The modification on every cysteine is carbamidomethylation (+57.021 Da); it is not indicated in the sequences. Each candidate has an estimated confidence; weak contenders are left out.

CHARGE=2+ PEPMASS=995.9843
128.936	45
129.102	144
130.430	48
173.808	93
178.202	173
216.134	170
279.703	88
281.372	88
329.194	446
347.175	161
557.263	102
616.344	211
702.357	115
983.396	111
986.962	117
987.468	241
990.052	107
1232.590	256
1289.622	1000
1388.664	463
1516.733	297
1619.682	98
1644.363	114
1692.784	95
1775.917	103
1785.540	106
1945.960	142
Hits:
#1 SKMQQVGGNSQTESSLPGR | 0.90
Mods: none; Elemental formula: C79H135N27O31S; Theoretical neutral mass: 1989.9538 Da; Precursor neutral mass: 1989.954 Da
Peak annotations: 216.134 -> b2, 329.194 -> y3, 347.175 -> b3, 616.344 -> y6, 702.357 -> b6, 986.962 -> precursor-H2O^2+, 987.468 -> precursor-NH3^2+, 1232.590 -> y12, 1289.622 -> y13, 1388.664 -> y14, 1516.733 -> y15

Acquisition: Acquired with HCD fragmentation. Material: synthetic peptides.